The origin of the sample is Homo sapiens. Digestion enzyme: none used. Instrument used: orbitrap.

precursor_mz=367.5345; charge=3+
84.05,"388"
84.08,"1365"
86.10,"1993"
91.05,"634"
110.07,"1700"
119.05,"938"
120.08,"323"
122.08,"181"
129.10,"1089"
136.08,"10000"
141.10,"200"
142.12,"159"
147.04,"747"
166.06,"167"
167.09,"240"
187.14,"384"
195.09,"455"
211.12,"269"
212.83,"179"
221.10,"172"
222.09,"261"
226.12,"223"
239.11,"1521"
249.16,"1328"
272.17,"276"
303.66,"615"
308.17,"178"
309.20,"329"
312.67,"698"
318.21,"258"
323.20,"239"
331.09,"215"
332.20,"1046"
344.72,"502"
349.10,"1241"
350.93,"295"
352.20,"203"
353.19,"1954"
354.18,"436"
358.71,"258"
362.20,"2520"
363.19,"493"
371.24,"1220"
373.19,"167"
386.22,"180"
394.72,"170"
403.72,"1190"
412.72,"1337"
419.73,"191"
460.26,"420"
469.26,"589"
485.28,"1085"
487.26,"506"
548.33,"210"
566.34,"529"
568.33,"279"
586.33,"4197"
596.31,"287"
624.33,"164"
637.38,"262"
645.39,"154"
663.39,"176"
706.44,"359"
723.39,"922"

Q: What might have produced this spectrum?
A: YLTHTNPRV
Confidence: secure, 99%

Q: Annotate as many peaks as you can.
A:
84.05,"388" n/a
84.08,"1365" n/a
86.10,"1993" imm. L/I
91.05,"634" n/a
110.07,"1700" imm. H
119.05,"938" n/a
120.08,"323" n/a
122.08,"181" n/a
129.10,"1089" n/a
136.08,"10000" imm. Y
141.10,"200" n/a
142.12,"159" n/a
147.04,"747" n/a
166.06,"167" n/a
167.09,"240" n/a
187.14,"384" n/a
195.09,"455" n/a
211.12,"269" internal TH-CO
212.83,"179" n/a
221.10,"172" internal TH-H2O
222.09,"261" n/a
226.12,"223" n/a
239.11,"1521" internal TH
249.16,"1328" a2
272.17,"276" n/a
303.66,"615" n/a
308.17,"178" n/a
309.20,"329" n/a
312.67,"698" n/a
318.21,"258" n/a
323.20,"239" n/a
331.09,"215" n/a
332.20,"1046" n/a
344.72,"502" n/a
349.10,"1241" n/a
350.93,"295" n/a
352.20,"203" internal LTH
353.19,"1954" y6-H2O²⁺
354.18,"436" n/a
358.71,"258" n/a
362.20,"2520" y6²⁺
363.19,"493" n/a
371.24,"1220" y3
373.19,"167" n/a
386.22,"180" n/a
394.72,"170" n/a
403.72,"1190" y7-H2O²⁺
412.72,"1337" y7²⁺
419.73,"191" n/a
460.26,"420" y8-H2O²⁺
469.26,"589" y8²⁺
485.28,"1085" y4
487.26,"506" n/a
548.33,"210" n/a
566.34,"529" n/a
568.33,"279" y5-H2O
586.33,"4197" y5
596.31,"287" n/a
624.33,"164" n/a
637.38,"262" n/a
645.39,"154" n/a
663.39,"176" n/a
706.44,"359" n/a
723.39,"922" y6

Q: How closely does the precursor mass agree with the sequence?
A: Theory gives m/z 367.5331; the error is then +3.8 ppm.

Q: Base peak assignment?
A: Peak m/z 136.08 -> imm. Y: the immonium ion of tyrosine.